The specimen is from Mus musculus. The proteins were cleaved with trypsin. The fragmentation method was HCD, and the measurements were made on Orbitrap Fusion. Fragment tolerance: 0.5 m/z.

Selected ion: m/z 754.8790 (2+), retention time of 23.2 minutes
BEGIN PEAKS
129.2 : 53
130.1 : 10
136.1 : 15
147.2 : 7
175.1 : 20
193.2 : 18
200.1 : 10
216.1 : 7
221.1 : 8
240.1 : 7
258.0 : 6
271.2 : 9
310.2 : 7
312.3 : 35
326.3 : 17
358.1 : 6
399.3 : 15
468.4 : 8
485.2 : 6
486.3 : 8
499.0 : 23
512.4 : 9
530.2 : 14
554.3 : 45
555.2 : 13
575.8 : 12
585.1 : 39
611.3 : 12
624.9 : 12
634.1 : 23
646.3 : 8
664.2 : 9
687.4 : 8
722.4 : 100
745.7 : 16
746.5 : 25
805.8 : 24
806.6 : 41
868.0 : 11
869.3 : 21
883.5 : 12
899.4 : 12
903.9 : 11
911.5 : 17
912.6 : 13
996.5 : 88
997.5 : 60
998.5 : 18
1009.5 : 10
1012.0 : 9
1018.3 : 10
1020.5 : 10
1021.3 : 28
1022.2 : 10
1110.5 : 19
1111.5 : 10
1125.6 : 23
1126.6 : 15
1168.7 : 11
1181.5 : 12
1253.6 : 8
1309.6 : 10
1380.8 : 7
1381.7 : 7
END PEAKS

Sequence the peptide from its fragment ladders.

Neutral precursor mass: 1507.743 Da, from m/z 754.8790 at charge 2+.

y ions read from the C-terminal end; the starting point is water plus a proton (19.018):
y1 175.1: +156.1 = R
y 611.3: +436.2 = a stretch of undetermined residues
y 869.3: +258.0 = possibly E + E
y 997.5: +128.2 = K/Q
y 1110.5: +113.0 = L/I
y 1181.5: +71.0 = A
y 1309.6: +128.1 = K/Q
y 1380.8: +71.2 = A
End of the y ladder to MH+: 128.0 = K/Q

Stepping through the b ions from the N-terminus, beginning from a proton (1.007):
b2 200.1: +199.1 = tentatively A + K/Q, order unknown
b4 399.3: +199.2 = tentatively A + K/Q, order unknown
b5 512.4: +113.1 = L/I

Sequence with mass gaps: (K/Q)A(K/Q)AL(K/Q)<258.0><436.2>R. L = Leu or Ile.

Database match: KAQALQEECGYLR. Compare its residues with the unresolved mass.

EE weighs 258.085, for the gap of 258.0.
CGYL weighs 436.178, for the gap of 436.2.
Peptide mass: 1507.745 Da (calculated).

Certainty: 99%
Assignments: imm Y 136.1 | y1 175.1 | b2 200.1 | y2-17 271.2 | b3-18 310.2 | b4 399.3 | b5 512.4 | y5 611.3 | y11-18^2 646.3 | p-18^2 745.7 | y7 869.3 | y8 997.5 | y8 isotope 998.5 | y9 1110.5 | y9 isotope 1111.5 | y10 1181.5 | y11 1309.6 | y12 1380.8 | y12 isotope 1381.7